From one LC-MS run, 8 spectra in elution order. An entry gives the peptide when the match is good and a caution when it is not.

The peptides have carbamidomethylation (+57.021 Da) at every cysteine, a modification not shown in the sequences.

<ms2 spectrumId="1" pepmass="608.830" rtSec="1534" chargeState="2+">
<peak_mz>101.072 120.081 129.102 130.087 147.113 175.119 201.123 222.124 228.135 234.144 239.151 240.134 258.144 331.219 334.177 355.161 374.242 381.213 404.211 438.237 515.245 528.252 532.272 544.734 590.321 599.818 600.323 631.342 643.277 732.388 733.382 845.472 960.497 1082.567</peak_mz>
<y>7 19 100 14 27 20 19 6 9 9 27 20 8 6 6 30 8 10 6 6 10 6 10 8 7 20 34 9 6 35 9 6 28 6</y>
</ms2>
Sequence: unknown
Measured neutral mass: 1215.645 Da

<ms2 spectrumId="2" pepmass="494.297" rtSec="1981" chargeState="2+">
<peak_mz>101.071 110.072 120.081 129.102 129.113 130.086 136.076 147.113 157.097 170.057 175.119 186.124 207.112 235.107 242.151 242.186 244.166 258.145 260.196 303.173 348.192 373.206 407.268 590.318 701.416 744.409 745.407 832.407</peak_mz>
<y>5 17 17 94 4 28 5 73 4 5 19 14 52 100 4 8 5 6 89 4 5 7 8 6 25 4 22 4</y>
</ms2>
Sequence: unassigned
Measured neutral mass: 986.579 Da

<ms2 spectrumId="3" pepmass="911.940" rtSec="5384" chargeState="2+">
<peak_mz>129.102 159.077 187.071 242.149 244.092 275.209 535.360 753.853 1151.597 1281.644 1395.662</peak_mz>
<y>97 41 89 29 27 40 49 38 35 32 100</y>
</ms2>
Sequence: GELQDESAEDDVFLKK
Chance of being right: 0.45
Lower-ranked matches: GEIQDESAEDDVFLKK, probability 0.45
The sequence fits with Ile and with Leu.
Measured neutral mass: 1821.865 Da
Annotated peaks, assuming the first:
1395.66	y12
129.10	y1-H2O
187.07	b2
535.36	y4
159.08	a2
275.21	y2
753.85	y13-NH3^2
1151.60	y10
242.15	int. LQ
244.09	int. QD

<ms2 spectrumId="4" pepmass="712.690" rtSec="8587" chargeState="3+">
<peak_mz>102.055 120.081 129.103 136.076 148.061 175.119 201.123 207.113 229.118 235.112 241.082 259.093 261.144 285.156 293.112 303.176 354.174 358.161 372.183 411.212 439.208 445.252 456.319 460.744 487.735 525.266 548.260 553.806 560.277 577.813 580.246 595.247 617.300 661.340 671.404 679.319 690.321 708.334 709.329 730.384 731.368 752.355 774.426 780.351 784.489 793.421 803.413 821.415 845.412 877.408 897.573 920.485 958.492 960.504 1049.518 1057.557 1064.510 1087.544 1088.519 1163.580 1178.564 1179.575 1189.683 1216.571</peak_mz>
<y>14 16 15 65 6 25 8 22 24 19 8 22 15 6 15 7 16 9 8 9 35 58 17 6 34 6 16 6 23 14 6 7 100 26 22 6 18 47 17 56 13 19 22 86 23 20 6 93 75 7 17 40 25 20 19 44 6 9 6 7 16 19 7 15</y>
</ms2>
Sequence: not identified
Measured neutral mass: 2135.048 Da

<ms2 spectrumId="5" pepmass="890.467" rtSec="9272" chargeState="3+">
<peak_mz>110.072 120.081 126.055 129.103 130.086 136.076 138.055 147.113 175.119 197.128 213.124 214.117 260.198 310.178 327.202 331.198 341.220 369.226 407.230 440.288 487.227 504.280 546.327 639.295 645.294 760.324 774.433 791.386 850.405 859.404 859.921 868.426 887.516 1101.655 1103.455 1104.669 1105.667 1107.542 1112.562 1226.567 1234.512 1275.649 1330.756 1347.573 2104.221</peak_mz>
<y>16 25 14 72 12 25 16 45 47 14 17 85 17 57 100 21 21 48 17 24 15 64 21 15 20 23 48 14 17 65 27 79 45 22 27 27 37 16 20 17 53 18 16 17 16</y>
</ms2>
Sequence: no reliable match
Measured neutral mass: 2668.379 Da

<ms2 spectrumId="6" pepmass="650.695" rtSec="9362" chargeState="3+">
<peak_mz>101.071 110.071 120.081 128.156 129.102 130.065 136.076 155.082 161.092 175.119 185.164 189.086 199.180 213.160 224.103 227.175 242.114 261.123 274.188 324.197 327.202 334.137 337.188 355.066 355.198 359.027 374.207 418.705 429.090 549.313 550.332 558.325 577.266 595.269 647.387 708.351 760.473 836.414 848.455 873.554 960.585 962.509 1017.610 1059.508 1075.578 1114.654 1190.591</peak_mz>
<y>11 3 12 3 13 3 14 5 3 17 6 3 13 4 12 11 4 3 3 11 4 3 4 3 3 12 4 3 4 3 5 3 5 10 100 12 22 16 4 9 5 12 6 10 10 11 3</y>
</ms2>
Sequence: unidentified
Measured neutral mass: 1949.063 Da

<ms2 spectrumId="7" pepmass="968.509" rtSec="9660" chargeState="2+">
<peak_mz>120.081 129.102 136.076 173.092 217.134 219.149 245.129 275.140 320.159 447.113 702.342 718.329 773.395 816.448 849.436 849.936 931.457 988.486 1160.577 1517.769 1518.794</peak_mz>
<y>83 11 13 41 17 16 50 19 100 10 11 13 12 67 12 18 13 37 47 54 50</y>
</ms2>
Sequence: unidentified
Measured neutral mass: 1935.003 Da

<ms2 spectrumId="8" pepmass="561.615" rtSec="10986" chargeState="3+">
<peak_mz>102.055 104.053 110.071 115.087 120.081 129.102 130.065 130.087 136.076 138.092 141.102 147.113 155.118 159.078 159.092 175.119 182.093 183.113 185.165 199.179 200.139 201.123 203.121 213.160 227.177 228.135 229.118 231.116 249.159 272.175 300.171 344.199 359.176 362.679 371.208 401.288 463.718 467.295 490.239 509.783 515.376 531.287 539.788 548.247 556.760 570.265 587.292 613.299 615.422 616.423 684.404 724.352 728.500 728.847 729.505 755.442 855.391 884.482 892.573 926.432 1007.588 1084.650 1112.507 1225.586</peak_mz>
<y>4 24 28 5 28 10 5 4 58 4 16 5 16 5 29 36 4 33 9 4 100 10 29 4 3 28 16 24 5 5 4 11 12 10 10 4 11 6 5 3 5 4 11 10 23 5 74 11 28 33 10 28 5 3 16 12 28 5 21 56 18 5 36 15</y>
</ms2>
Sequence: unknown
Measured neutral mass: 1681.823 Da

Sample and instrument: Cleaved with trypsin. The data come from Q Exactive.